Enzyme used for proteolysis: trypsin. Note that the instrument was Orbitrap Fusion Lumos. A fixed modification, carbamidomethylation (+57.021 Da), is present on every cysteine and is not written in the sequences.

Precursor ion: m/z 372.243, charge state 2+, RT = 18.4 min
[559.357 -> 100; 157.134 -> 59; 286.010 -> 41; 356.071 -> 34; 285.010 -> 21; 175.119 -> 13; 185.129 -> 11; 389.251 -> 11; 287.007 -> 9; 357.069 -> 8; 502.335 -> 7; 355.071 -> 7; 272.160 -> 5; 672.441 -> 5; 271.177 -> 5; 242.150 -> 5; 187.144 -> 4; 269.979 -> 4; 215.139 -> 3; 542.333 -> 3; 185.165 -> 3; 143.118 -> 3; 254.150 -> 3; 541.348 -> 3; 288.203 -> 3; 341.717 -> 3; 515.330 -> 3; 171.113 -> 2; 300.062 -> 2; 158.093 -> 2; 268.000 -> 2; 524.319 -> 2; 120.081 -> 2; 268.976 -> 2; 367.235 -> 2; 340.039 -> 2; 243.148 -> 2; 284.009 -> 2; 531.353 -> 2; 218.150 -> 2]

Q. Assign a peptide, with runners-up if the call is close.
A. ALGLTIR (confident)

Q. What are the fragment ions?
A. int. LG-CO 143.118 | a2 157.134 | y1-NH3 158.093 | int. LG 171.113 | y1 175.119 | b2 185.129 | int. LT-CO 187.144 | int. LT 215.139 | b3 242.150 | int. GLT-H2O 254.150 | y2-NH3 271.177 | int. GLT 272.160 | y2 288.203 | y3 389.251 | y4 502.335 | y5-H2O 541.348 | y5-NH3 542.333 | y5 559.357 | y6 672.441

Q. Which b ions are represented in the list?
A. b2 and b3.

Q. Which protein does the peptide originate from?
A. 3-ketoacyl-CoA thiolase (fadA, Q9KNI0), residues 258 to 264.